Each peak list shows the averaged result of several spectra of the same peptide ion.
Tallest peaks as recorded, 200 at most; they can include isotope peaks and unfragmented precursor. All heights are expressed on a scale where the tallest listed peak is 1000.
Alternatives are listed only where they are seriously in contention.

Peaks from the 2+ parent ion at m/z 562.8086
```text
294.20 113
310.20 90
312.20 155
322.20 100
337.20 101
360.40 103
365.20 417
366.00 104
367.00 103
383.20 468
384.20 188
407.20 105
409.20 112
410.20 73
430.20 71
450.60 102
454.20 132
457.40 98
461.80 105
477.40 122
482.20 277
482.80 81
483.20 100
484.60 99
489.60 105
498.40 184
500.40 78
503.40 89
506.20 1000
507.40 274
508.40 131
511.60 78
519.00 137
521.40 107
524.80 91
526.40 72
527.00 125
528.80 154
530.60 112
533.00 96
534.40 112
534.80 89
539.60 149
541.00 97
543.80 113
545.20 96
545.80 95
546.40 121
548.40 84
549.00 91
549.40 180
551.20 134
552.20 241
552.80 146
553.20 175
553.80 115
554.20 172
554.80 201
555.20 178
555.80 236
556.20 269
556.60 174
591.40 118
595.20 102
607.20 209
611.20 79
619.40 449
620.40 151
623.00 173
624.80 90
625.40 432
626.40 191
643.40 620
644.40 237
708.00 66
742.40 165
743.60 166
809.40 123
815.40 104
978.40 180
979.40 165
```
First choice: Q(-17.03)LSAVHPVYK
ID confidence: 0.99
Modifications: cyclisation to pyroglutamate on Q1 | Order not fixed by the main ion series: Q1-S3
Ion assignments: b3-H2O at 294.20; y2 at 310.20; b3 at 312.20; b4-H2O at 365.20; b4 at 383.20; y3 at 409.20; b5 at 482.20; y4 at 506.20; y4 M+1 at 507.40; b6 at 619.40; b6 M+1 at 620.40; y5 at 643.40; y5 M+1 at 644.40; y6 at 742.40; b8 at 815.40; b9 at 978.40

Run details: Sample source (organism): Danio rerio. Fragmentation was carried out by CID. Fragment m/z values are accurate only to about 0.5.